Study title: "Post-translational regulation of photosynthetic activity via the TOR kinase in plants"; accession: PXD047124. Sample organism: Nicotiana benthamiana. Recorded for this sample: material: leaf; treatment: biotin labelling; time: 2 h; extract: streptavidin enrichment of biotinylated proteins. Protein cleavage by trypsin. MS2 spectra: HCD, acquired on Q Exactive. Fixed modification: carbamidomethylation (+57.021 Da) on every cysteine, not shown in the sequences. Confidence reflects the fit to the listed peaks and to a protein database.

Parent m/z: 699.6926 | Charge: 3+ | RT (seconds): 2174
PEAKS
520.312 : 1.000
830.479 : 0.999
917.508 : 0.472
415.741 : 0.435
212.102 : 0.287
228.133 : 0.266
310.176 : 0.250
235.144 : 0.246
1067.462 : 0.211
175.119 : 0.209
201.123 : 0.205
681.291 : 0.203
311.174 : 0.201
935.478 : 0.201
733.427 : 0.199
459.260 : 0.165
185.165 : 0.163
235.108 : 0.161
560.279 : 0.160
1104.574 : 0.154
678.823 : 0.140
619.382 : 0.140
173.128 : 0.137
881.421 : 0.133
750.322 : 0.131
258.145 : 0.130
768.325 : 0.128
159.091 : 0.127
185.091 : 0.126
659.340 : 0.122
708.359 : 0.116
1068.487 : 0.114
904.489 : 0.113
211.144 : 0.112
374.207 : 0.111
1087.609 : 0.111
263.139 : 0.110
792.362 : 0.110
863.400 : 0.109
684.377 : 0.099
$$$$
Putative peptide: YVEM[Oxidation]AASLEGLSPNVPLYK - secure
Mods: oxidation on M4
Monoisotopic mass: 2096.0500 Da
Precursor mass error: +2.8 ppm
Order not fixed by the main ion series: Y1-V2, E3-A6, P16-L17, Y18-K19
Fragment matches: 173.128 [int(SL-CO)], 185.091 [int(SP)], 201.123 [int(SL)], 211.144 [int(PL)], 212.102 [int(PN)], 235.144 [a2+], 258.145 [int(GLS)], 263.139 [b2+], 310.176 [y2+], 311.174 [int(PNV)], 374.207 [int(PLY)], 415.741 [y7++], 459.260 [y8++], 520.312 [y4+], 619.382 [y5+], 681.291 [b6+], 733.427 [y6+], 750.322 [b7-H2O+], 768.325 [b7+], 830.479 [y7+], 863.400 [b8-H2O+], 881.421 [b8+], 917.508 [y8+], 1067.462 [b10+], 1087.609 [y10+]